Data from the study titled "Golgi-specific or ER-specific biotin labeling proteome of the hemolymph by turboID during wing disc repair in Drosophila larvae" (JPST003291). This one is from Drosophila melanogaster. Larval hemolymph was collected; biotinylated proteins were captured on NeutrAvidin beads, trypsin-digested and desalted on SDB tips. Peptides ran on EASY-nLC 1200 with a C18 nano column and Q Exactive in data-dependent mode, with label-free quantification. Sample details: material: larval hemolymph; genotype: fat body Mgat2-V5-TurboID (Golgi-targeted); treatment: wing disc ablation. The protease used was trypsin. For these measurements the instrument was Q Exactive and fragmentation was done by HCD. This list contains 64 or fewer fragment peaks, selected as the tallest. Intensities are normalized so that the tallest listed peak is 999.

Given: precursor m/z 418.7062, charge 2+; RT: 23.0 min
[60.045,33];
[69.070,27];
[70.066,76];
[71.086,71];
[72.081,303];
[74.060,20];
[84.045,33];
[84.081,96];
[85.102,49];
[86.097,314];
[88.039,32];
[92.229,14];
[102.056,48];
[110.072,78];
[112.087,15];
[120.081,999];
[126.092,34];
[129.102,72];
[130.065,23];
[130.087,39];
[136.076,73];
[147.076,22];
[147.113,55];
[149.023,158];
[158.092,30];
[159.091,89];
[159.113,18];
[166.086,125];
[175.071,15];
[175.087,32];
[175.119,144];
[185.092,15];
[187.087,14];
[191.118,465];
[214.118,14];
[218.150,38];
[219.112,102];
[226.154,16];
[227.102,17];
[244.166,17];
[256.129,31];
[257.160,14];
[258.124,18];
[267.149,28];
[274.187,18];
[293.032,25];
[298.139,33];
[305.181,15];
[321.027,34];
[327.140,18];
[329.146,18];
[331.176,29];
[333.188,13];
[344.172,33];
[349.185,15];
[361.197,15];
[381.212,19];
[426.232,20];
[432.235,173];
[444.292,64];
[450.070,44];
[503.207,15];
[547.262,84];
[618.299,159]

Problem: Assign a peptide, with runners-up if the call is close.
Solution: AFADAWR [firm]

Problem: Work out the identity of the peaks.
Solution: imm. D (88.039) | imm. R-NH3 (112.087) | imm. F (120.081) | y1-NH3 (158.092) | imm. W (159.091) | y1 (175.119) | a2 (191.118) | b2 (219.112) | internal AW (258.124) | y2-NH3 (344.172) | y2 (361.197) | y3 (432.235) | y4 (547.262) | y5 (618.299)

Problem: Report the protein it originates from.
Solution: Hemolectin (Hml, Q9U5D0), residues 643 to 649.

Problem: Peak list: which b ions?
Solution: b2.

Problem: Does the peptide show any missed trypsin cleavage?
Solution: Zero.